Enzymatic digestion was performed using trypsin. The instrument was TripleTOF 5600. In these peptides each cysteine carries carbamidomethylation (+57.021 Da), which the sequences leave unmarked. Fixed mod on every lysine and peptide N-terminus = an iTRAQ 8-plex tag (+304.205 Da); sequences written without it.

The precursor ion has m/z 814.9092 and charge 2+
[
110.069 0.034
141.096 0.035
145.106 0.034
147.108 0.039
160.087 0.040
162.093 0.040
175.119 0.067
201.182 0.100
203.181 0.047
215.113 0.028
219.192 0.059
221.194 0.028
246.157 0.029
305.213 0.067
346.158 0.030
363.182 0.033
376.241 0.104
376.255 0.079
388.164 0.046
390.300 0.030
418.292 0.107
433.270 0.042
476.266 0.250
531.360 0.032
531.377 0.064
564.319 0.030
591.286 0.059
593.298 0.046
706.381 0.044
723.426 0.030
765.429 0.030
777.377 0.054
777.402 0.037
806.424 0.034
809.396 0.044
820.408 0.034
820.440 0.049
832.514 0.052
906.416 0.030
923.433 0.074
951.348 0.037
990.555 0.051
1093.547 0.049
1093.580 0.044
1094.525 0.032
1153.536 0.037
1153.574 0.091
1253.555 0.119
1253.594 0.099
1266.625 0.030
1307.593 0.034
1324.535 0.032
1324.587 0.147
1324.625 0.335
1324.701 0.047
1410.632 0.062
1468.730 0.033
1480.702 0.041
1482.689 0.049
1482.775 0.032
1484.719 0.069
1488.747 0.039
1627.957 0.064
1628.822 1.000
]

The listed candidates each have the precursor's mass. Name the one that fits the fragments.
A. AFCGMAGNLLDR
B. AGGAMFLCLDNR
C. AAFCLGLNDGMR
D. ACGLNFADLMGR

Option D, ACGLNFADLMGR.

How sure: 99%
Identified fragments: y1 (175.119) | y2-NH3 (215.113) | cleaved tag (305.213) | y3-NH3 (346.158) | y3 (363.182) | b1 (376.255) | y4 (476.266) | y5 (591.286) | b3 (593.298) | b4 (706.381) | y7 (809.396) | b5 (820.440) | y8-NH3 (906.416) | y8 (923.433) | y10 (1093.547) | b8 (1153.574) | y11 (1253.594) | b9 (1266.625) | p (1628.822)